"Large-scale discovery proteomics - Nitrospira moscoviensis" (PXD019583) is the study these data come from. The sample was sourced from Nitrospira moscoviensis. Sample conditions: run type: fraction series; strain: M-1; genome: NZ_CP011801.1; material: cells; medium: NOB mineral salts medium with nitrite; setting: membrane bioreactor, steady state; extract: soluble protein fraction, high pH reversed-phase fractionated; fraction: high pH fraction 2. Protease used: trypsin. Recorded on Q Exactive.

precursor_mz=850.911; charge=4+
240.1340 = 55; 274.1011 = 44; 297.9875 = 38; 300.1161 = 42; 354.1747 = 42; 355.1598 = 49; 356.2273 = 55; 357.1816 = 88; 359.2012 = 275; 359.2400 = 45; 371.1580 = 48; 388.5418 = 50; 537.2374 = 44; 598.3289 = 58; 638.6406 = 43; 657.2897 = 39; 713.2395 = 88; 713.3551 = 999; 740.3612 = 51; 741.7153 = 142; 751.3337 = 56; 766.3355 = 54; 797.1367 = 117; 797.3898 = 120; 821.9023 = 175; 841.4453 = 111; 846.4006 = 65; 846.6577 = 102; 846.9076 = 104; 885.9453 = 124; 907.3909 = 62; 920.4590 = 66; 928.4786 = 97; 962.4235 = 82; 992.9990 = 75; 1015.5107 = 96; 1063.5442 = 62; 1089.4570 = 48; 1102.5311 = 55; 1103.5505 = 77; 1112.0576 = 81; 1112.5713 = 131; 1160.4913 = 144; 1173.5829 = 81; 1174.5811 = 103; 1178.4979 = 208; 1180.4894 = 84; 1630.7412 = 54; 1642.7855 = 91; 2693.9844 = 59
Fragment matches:
- 359.2012: y3 +SPR
- 713.3551: y7
- 357.1816: y7^2
- 841.4453: y8 +K
- 928.4786: y9 +S
- 1015.5107: y10 +S
- 1102.5311: y11 +S
- 1173.5829: y12 +A
- 1642.7855: y17
- 821.9023: y17^2
- 885.9453: y18^2 +K
- 1063.5442: y23^2
- 1112.0576: y24^2 +P
- 741.7153: y24^3
- 920.4590: y29^3
- 907.3909: b9
- 1178.4979: b12 +EAA
- 766.3355: b17^2
- 1630.7412: b18 +V
- 1103.5505: y24-17^2
- 1174.5811: y26-17^2
- 1089.4570: b11-18
- 1160.4913: b12-18
- 846.4006: precursor-18^4
- 846.6577: precursor-17^4
- 240.1340: internal AAP
- 274.1011: internal SDA
- 300.1161: internal PSD
- 354.1747: internal PAAGG
- 355.1598: internal PEGA
- 846.9076: precursor-17^4+i
Plausible peptides:
* ESPEGAAHQEAAPAAGGVKPSDAVASSSKPAADSPR - 90%
Calculated mass: 3399.6291 Da
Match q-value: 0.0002
Protein match: Cytoskeleton protein RodZ-like C-terminal domain-containing protein (NITMOv2_3687, A0A0K2GGV8)
Position in protein: 149-184
Taxon: Nitrospira moscoviensis